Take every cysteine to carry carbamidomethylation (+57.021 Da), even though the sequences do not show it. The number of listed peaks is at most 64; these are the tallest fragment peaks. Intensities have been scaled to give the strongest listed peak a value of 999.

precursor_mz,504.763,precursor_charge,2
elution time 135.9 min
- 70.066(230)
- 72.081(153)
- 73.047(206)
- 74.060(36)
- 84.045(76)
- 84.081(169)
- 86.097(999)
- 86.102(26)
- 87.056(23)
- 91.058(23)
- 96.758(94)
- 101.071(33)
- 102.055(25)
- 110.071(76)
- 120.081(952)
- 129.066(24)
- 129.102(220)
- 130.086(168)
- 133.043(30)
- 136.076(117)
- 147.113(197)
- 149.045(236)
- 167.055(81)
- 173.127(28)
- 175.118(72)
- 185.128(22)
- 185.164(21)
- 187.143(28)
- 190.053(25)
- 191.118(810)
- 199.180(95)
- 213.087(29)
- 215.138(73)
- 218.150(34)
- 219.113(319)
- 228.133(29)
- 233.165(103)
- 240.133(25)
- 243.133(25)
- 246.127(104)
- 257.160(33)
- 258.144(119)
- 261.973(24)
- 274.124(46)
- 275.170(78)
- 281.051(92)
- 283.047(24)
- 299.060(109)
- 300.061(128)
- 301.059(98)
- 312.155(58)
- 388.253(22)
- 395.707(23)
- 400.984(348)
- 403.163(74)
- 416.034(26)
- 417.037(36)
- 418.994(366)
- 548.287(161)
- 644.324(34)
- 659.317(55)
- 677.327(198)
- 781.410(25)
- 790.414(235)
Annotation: 147.113 y1 +K; 275.170 y2 +Q; 388.253 y3 +I; 548.287 y4 +C; 677.327 y5 +E; 790.414 y6 +L; 395.707 y6^2+; 219.113 b2 +AF; 129.102 y1-18; 130.086 y1-17; 257.160 y2-18; 258.144 y2-17; 659.317 y5-18; 191.118 a2; 215.138 internal LE-28; 243.133 internal LE; 246.127 internal CI-28; 274.124 internal CI; 403.163 internal LEC; 84.045 imm. E-18; 84.081 imm. K-17; 86.097 imm. L/I; 101.071 imm. Q; 102.055 imm. E; 120.081 imm. F; 133.043 imm. C(cam)
Candidate: AFLECIQK (99%)
Mods: only the fixed ones | Matched intensity: 62% | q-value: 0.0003 | Protein: Luciferin 4-monooxygenase (TRIADDRAFT_56199, B3RXG4) | Precursor neutral mass: 1007.511 Da | Order taken from the database: A1-F2

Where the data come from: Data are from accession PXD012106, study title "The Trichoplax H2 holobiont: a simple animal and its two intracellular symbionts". Organism(s): Trichoplax sp. H2. Sample conditions: material: whole animals. Cleaved with trypsin. Instrument: Q Exactive, HCD.